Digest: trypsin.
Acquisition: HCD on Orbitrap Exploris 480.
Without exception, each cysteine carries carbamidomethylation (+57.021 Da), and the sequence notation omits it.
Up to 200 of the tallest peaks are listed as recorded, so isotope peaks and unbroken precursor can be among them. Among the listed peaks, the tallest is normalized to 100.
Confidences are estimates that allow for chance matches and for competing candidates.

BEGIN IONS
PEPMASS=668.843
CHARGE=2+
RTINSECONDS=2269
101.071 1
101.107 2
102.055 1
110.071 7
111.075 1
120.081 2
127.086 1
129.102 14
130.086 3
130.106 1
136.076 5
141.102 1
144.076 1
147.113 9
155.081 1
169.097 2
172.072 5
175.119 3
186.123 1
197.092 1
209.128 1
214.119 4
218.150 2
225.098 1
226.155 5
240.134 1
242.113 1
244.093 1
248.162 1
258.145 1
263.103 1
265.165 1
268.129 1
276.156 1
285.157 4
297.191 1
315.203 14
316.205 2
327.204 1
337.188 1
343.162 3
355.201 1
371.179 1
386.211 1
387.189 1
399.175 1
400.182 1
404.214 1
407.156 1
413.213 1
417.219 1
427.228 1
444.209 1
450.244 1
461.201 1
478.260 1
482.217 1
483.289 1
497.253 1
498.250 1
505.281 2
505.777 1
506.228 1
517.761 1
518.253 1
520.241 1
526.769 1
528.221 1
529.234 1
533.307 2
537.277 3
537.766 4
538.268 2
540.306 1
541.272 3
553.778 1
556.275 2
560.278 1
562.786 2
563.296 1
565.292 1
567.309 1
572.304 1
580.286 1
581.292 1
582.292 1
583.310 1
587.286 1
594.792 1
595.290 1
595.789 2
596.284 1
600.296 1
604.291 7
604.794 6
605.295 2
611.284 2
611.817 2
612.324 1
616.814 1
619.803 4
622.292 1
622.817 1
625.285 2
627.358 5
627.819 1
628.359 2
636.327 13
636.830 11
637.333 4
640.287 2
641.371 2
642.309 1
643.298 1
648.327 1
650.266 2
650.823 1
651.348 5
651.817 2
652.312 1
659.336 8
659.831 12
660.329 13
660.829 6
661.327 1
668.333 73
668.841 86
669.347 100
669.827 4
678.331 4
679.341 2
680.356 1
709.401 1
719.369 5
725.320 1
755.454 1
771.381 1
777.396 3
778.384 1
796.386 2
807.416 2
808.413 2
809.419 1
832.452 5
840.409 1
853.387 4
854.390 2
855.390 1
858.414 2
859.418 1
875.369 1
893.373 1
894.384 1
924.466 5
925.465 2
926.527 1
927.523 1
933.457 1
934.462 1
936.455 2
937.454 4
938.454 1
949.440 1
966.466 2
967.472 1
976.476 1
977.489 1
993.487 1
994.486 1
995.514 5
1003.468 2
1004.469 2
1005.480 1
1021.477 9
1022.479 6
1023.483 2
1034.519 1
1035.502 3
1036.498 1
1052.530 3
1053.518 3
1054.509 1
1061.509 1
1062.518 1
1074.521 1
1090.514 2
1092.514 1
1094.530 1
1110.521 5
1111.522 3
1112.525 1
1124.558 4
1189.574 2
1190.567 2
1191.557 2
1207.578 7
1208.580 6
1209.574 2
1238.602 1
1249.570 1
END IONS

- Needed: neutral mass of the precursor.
  It comes to 1335.671 Da, via (m/z − 1.00728) × 2.

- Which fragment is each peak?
  147.113 is y1, 276.156 is y2, 404.214 is y3, 541.272 is y4, 678.331 is y5, 777.396 is y6, 924.466 is y7, 1052.530 is y8, 526.769 is y8++, 583.310 is y9++, 611.817 is y10++, 172.072 is b2, 285.157 is b3, 413.213 is b4, 560.278 is b5, 933.457 is b8, 1190.567 is b10, 595.789 is b10++, 129.102 is y1-H2O, 130.086 is y1-NH3, 258.145 is y2-H2O, 387.189 is y3-NH3, 1034.519 is y8-H2O, 1035.502 is y8-NH3, 517.761 is y8-H2O++, 518.253 is y8-NH3++, 268.129 is b3-NH3, 144.076 is a2, 659.831 is precursor-H2O++, 660.329 is precursor-NH3++, 668.841 is precursor++, 101.071 is immonium Q, 101.107 is immonium K, 102.055 is immonium E, 110.071 is immonium H, 120.081 is immonium F, 111.075 is immonium H 13C, 130.106 is y1-H2O 13C, 612.324 is y10++ 13C, 660.829 is precursor-NH3++ 13C, 661.327 is precursor-NH3++ 13C2, 669.347 is precursor++ 13C, 679.341 is y5 13C, 925.465 is y7 13C, 934.462 is b8 13C, 1036.498 is y8-NH3 13C

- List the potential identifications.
  NGLQFVHHQEK
Conf.: high
Probable co-eluting peptide: KPGSIGACSYPAK, 2+, precursor 668.34. Ions: 218.150 is y2, 226.155 is b2, 315.203 is y3, 483.289 is b5, 771.381 is b8, 853.387 is y8, 858.414 is b9, 966.466 is y9, 1021.477 is b10, 1110.521 is y11, 1189.574 is b12, 1207.578 is y12